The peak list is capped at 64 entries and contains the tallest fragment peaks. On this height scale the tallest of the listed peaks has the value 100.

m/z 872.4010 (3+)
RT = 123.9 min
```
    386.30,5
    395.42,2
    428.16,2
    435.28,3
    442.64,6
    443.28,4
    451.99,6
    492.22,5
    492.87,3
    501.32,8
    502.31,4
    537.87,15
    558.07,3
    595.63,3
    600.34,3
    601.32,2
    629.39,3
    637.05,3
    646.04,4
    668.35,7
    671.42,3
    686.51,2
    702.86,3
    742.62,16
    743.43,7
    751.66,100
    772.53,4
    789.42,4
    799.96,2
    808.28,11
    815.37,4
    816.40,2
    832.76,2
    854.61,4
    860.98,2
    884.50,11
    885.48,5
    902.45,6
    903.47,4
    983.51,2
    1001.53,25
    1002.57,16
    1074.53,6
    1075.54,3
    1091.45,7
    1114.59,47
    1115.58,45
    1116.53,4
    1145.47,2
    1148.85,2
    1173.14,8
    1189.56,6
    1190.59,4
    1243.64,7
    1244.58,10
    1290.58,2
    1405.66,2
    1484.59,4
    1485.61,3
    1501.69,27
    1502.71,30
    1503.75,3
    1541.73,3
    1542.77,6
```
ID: [+229.1629]-DYC[+57.0215]FSVIPNTN[+0.9840]GDIC[+57.0215]GHYPR
Estimated confidence: 0.98
Next best: none close
Molecular formula: C111[13C]4H168N29[15N]O36S2 | Calculated monoisotopic mass: 2614.1783 Da | Mass error: +1.1 ppm | Bond coverage: 11 of 19 | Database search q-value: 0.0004 | Source protein: Phosphatidylinositol-3,5-bisphosphate 3-phosphatase MTMR14 (MTMR14, Q8NCE2) | Organism: Homo sapiens | Neutral mass: 2614.181 Da
Peak labels:
```
    386.30,5 (n/a)
    395.42,2 (y6²⁺)
    428.16,2 (n/a)
    435.28,3 (y3)
    442.64,6 (n/a)
    443.28,4 (n/a)
    451.99,6 (n/a)
    492.22,5 (n/a)
    492.87,3 (n/a)
    501.32,8 (n/a)
    502.31,4 (n/a)
    537.87,15 (y9²⁺)
    558.07,3 (n/a)
    595.63,3 (n/a)
    600.34,3 (n/a)
    601.32,2 (n/a)
    629.39,3 (y5)
    637.05,3 (n/a)
    646.04,4 (y11²⁺)
    668.35,7 (b3)
    671.42,3 (n/a)
    686.51,2 (n/a)
    702.86,3 (y12²⁺)
    742.62,16 (y13-H2O²⁺)
    743.43,7 (n/a)
    751.66,100 (y13²⁺)
    772.53,4 (n/a)
    789.42,4 (y6)
    799.96,2 (n/a)
    808.28,11 (y14²⁺)
    815.37,4 (b4)
    816.40,2 (b4 isotope)
    832.76,2 (n/a)
    854.61,4 (n/a)
    860.98,2 (n/a)
    884.50,11 (y7-H2O or b5-H2O)
    885.48,5 (n/a)
    902.45,6 (n/a)
    903.47,4 (n/a)
    983.51,2 (b6-H2O)
    1001.53,25 (b6)
    1002.57,16 (b6 isotope)
    1074.53,6 (y9)
    1075.54,3 (y9 isotope)
    1091.45,7 (n/a)
    1114.59,47 (b7)
    1115.58,45 (n/a)
    1116.53,4 (n/a)
    1145.47,2 (n/a)
    1148.85,2 (n/a)
    1173.14,8 (n/a)
    1189.56,6 (y10)
    1190.59,4 (y10 isotope)
    1243.64,7 (n/a)
    1244.58,10 (n/a)
    1290.58,2 (y11)
    1405.66,2 (n/a)
    1484.59,4 (n/a)
    1485.61,3 (n/a)
    1501.69,27 (y13)
    1502.71,30 (y13 isotope)
    1503.75,3 (n/a)
    1541.73,3 (b11)
    1542.77,6 (n/a)
```

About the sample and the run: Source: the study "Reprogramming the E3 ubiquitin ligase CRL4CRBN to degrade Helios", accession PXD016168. Source species: Homo sapiens. Recorded for this sample: run type: fraction series; strain: Jurkat; material: cells; health: T-cell acute lymphoblastic leukemia cell line; time: 4 hours; tmt channels: vehicle (DMSO) x3, ALV1 1 µM, ALV2 1 µM; fraction: 22. The sample was digested using trypsin. Acquisition: CID on Orbitrap Fusion Lumos. MS2 resolution: low (0.5 m/z tolerance).